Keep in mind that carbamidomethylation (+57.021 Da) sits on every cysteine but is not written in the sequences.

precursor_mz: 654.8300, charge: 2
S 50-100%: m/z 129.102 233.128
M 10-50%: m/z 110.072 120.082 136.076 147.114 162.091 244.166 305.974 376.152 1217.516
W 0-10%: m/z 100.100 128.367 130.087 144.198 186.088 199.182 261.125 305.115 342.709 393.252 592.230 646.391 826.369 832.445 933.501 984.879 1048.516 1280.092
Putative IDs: {"(+26)-AYDTDAGPVFVK": "probable"}
Modified residues: an acetaldehyde adduct on the N-terminus | Calculated monoisotopic mass: 1307.6398 Da | Precursor mass error: +4.3 ppm | Source protein: Fructosamine-3-kinase (FN3K, Q9H479) | Position in protein: 30-41 | Protein's organism: Homo sapiens | Measured neutral mass: 1307.645 Da | Order taken from the database: A1-Y2, G7-V9, F10-V11
Peak assignments: y1 147.114, y3 393.252, y6 646.391, y8 832.445, y9 933.501, y10 1048.516, b2 261.125, b3 376.152, b5 592.230, y1-H2O 129.102, y1-NH3 130.087, a2 233.128, immonium F 120.082, immonium Y 136.076

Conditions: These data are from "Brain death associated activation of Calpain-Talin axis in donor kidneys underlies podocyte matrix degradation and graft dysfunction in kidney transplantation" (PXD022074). The sample was taken from Homo sapiens. The sample: run type: fraction series; material: kidney cortex biopsy, pooled; fraction: gel slice 16. The proteins were cleaved with trypsin. The data come from Q Exactive HF.